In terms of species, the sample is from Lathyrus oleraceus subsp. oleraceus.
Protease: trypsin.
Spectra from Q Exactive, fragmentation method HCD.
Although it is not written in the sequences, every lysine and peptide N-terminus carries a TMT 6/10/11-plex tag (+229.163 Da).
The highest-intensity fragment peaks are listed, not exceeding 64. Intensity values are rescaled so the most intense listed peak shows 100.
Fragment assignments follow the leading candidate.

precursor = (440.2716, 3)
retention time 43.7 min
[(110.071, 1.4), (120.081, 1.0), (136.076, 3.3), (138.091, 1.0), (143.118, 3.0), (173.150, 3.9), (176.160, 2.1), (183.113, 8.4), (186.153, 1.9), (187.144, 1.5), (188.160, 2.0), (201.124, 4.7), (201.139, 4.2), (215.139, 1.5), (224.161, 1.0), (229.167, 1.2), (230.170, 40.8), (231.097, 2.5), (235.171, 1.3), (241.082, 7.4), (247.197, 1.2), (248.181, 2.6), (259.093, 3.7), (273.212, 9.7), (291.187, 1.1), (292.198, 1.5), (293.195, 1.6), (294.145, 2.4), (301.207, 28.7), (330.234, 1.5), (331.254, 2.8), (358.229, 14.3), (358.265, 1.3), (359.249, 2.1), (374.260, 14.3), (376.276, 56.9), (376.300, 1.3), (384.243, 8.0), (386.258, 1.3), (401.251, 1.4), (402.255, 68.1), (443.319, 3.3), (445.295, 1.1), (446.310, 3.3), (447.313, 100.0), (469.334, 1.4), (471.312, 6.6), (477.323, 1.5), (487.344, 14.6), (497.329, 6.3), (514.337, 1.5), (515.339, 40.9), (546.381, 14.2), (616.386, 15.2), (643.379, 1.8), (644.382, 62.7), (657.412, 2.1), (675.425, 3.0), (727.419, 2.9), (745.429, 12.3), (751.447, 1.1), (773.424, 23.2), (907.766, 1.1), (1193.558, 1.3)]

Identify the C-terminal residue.
Lysine, written K.

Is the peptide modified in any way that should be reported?
No reportable modification.

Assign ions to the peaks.
y1 +K: 376.276
y2 +A: 447.313
y2²⁺: 224.161
y3 +V: 546.381
y4 +E: 675.425
b1 +A: 301.207
b2 +T: 402.255
b3 +L: 515.339
b4 +E: 644.382
b5 +E: 773.424
y1-H2O: 358.265
y1-NH3: 359.249
y4-H2O: 657.412
b2-H2O: 384.243
b3-H2O: 497.329
a1: 273.212
a2: 374.260
a3: 487.344
a4: 616.386
a5: 745.429
int TL-CO: 187.144
int TL: 215.139
int EE-CO: 231.097
int EE-H2O: 241.082
int EE: 259.093
whole tag: 230.170

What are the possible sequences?
ATLEEVAK [near certain, 99%]

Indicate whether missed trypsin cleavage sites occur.
Zero missed sites.

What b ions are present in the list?
b1, b2, b3, b4 and b5.

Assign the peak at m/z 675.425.
Peak at m/z 675.425, assigned y4: the last 4 residues (EVAK), charge 1+.

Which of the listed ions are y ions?
y1, y2, y3 and y4.